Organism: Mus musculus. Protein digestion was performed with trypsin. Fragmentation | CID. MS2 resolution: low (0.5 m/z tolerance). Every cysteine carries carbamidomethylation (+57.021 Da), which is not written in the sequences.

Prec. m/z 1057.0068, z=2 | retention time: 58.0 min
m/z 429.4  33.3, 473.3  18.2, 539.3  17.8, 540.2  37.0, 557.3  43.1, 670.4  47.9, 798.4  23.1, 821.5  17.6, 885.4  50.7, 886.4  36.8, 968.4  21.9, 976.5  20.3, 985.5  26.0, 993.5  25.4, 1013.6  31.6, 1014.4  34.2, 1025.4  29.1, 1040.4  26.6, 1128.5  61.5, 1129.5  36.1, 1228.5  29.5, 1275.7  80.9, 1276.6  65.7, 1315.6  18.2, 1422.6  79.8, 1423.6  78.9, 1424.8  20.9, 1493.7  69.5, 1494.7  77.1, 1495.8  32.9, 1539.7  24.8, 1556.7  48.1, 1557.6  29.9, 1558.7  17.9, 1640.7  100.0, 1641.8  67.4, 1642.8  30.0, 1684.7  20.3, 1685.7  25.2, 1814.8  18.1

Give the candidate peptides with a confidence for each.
{"ATSNVFAM[Oxidation]FDQSQIQEFK[Label:13C(6)]": "99%"}

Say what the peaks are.
1640.7,y13
1275.7,y10
1422.6,y11
1423.6,y11 M+1
1494.7,y12 M+1
1493.7,y12
1641.8,y13 M+1
1276.6,y10 M+1
1128.5,y9
885.4,y7
1556.7,b14
670.4,y5
557.3,y4
540.2,y4-NH3
886.4,y7 M+1
1129.5,y9 M+1
429.4,y3
1013.6,y8
1557.6,b14 M+1
1228.5,b11
985.5,b9
1685.7,b15 M+1
1539.7,b14-NH3
798.4,y6
968.4,b9-NH3
1684.7,b15
473.3,b5
1315.6,b12
539.3,y4-H2O

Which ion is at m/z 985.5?
mz=985.5; ion=b9; description=the first 9 residues (ATSNVFAMF), charge 1+

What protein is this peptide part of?
Myosin regulatory light chain 12B (Myl12b, Q3THE2), residues 18 to 35 (shared; other genes: 4).